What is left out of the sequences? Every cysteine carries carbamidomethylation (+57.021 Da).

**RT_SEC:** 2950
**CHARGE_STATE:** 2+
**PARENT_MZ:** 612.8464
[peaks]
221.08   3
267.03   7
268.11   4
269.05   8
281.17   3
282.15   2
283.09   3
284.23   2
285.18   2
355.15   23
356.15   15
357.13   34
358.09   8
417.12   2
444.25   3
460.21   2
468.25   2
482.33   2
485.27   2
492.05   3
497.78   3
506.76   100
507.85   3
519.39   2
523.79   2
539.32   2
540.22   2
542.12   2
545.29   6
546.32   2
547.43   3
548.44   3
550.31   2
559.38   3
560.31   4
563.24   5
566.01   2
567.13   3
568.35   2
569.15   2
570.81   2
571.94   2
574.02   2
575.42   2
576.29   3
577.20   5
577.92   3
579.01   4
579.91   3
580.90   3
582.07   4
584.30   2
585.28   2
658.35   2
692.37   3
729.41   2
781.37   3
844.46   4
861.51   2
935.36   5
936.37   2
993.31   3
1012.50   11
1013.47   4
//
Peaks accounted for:
444.25  y4
545.29  y5 +T
658.35  y6 +I
844.46  y8 +DA
1012.50  y10 +PA
506.76  y10++
781.37  b8
468.25  a5
539.32  a6
546.32  y5 iso1
1013.47  y10 iso1
Proposed peptide: IVPADAITPAEK
Est. probability: 0.99
Matched intensity: 39%; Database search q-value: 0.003; Protein's organism: Drosophila melanogaster

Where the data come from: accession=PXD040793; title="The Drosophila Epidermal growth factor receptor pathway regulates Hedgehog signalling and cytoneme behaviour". The sample derives from Drosophila melanogaster. Recorded for this sample: material: whole larvae; genotype: act-Gal4, Gal80ts > UAS-Ihog-RFP; treatment: RFP-Trap pull-down of Ihog-RFP; time: 18 h transgene expression; extract: RFP-Trap immunoprecipitate. Peptides were generated by digestion with trypsin. Data were collected with CID fragmentation on LTQ Orbitrap Velos. Low-resolution MS/MS; allow 0.5 m/z on fragment masses.